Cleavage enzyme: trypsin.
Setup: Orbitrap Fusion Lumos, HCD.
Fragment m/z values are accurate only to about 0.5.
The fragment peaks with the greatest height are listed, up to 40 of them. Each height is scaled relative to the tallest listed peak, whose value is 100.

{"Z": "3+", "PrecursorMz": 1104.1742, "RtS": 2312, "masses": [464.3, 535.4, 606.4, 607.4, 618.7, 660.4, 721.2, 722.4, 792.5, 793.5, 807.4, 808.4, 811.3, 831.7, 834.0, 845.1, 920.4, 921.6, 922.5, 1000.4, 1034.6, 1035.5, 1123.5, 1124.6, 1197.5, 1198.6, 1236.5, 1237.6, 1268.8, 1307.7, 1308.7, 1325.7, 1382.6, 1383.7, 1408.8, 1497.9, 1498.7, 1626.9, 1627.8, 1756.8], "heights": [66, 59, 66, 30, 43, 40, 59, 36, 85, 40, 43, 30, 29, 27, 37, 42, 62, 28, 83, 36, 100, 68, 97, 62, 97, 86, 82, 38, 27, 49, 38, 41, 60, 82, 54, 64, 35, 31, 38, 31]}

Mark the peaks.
{"1034.6": "y10", "1123.5": "b10", "1197.5": "y11", "1198.6": "y11 13C", "792.5": "y8", "922.5": "b8", "1236.5": "b11", "1035.5": "y10 13C", "464.3": "y4", "606.4": "y6", "1497.9": "y15", "920.4": "y9", "1124.6": "b10 13C", "1382.6": "y14 or y26 2+", "535.4": "y5", "1408.8": "b13", "1307.7": "b12", "807.4": "b7", "1325.7": "y13", "660.4": "b6", "793.5": "y8 13C", "1308.7": "b12 13C", "1627.8": "y16 13C", "1237.6": "b11 13C", "1498.7": "y15 13C", "1626.9": "y16", "607.4": "y6 13C", "921.6": "y9 13C", "1268.8": "y12"}

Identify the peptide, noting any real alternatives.
KSDESLFDSNIATFEEDGGAYNQADAAGFIK
Est. probability: 99%

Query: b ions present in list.
b6, b7, b8, b10, b11, b12 and b13.